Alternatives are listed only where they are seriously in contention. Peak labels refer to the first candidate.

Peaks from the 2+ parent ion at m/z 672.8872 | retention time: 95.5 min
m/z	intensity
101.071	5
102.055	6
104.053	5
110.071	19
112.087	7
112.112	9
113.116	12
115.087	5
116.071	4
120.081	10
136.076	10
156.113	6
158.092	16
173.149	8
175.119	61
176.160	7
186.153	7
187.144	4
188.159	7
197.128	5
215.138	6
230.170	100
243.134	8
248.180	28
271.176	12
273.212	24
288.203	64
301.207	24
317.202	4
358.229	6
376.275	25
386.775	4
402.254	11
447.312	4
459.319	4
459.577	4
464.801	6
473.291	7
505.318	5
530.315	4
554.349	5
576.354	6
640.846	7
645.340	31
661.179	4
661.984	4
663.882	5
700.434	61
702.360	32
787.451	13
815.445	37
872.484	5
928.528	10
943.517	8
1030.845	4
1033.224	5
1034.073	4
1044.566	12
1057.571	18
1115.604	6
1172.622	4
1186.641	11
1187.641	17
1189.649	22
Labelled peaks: E immonium = 102.055, R-17 immonium = 112.087, y1-17 = 158.092, y1 = 175.119, int IE-28 = 215.138, whole tag = 230.170, int IE = 243.134, y2-17 = 271.176, a1 = 273.212, y2 = 288.203, b1 = 301.207, b2 = 402.254, b3 = 473.291, b4 = 530.315, b5 = 645.340, precursor-18^2+ = 663.882, y6 = 700.434, b6 = 702.360, a7 = 787.451, b7 = 815.445, y8 = 872.484, b8 = 928.528, y9 = 943.517, y10 = 1044.566, b9 = 1057.571
Top candidate: [TMT6plex]-ATAGDGLIELR
ID confidence: 99%
Mods: a TMT 6/10/11-plex tag on the N-terminus
Molecular formula: C55[13C]4H102N15[15N]O19
Calculated mass: 1343.7612 Da
Precursor mass error: -1.0 ppm
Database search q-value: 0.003
Observed mass: 1343.760 Da
Order not shown by the fragments: none

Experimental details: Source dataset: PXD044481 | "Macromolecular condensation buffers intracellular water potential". Sample species: Mus musculus. Recorded for this sample: material: primary lung fibroblasts; tmt channels: control, hypoosmotic, hyperosmotic, low temperature, high temperature (duplicates) mixed in one run. The digestion used trypsin. MS2 spectra: HCD, acquired on Q Exactive.